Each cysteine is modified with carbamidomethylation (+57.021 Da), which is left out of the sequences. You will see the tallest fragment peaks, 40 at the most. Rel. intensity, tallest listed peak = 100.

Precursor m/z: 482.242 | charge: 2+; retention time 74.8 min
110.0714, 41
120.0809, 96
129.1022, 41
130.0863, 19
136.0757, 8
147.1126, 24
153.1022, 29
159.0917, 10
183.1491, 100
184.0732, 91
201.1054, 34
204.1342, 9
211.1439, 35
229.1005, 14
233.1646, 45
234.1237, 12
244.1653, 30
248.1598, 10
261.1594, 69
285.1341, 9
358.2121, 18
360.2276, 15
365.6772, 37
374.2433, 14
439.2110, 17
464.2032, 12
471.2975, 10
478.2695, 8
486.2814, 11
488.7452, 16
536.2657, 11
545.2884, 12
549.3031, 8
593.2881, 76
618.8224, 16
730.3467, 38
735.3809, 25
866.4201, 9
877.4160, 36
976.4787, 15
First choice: PMWASFPK [99%]
Modified residues: none | Chemical formula: C47H66N10O10S | Calculated mass: 962.4684 Da | Matched intensity: 28% | Cleavages seen: 6 of 7 | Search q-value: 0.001 | Measured neutral mass: 962.469 Da | Order taken from the database: S5-F6
Ions assigned:
120.08: F immonium
129.10: y_1-H2O
130.09: y_1-NH3
147.11: y_1
159.09: W immonium
201.11: a_2
229.10: b_2
244.17: y_2
478.27: y_4
549.30: y_5
735.38: y_6
866.42: y_7

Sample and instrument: The sample derives from Phaffia rhodozyma. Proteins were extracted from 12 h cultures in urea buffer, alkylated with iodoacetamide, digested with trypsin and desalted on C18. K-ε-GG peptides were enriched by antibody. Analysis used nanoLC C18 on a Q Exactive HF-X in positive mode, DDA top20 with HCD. Sample details: strain: CBS 6938; material: cells; time: 12 h culture; extract: K-ε-GG ubiquitin remnant peptide enrichment. The protein sample was treated with trypsin for digestion. MS2 spectra: HCD, acquired on Q Exactive HF-X.